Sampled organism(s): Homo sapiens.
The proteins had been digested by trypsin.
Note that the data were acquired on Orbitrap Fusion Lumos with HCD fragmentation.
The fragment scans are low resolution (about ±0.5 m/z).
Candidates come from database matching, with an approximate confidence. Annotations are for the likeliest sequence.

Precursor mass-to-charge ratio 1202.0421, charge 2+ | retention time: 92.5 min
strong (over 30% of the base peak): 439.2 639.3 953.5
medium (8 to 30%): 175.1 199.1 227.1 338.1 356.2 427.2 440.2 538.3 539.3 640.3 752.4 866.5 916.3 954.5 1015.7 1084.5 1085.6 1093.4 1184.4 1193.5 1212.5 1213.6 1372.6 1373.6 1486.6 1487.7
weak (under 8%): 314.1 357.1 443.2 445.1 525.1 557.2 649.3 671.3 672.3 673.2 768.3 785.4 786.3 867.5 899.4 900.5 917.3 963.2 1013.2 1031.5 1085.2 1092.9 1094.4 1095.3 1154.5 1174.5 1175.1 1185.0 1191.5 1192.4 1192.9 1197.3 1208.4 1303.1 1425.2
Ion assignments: 175.1 is y1, 439.2 is y3, 639.3 is y5, 752.4 is y6, 866.5 is y7, 953.5 is y8, 1084.5 is y9, 1212.5 is y10, 1372.6 is y11, 1486.6 is y12, 227.1 is b2, 356.2 is b3, 427.2 is b4, 671.3 is b6, 786.3 is b7, 1031.5 is b9, 1191.5 is b10, 768.3 is b7-18, 899.4 is b8-18, 900.5 is b8-17, 1174.5 is b10-17, 199.1 is a2, 338.1 is y2 or b3-18, 538.3 is y4 or b5-18, 440.2 is y3 M+1, 640.3 is y5 M+1, 867.5 is y7 M+1, 954.5 is y8 M+1, 1213.6 is y10 M+1, 1373.6 is y11 M+1, 1487.7 is y12 M+1
Likeliest peptide: LIEAEDN(+0.98)MNC(+57.02)QMSNITVTYR [40%]; or LIEAEDNMN(+0.98)C(+57.02)QMSNITVTYR [20%]; or LIEAEDNMNC(+57.02)QMSNITVTYR isolated at M+1 [15%]
Precursor neutral mass: 2402.070 Da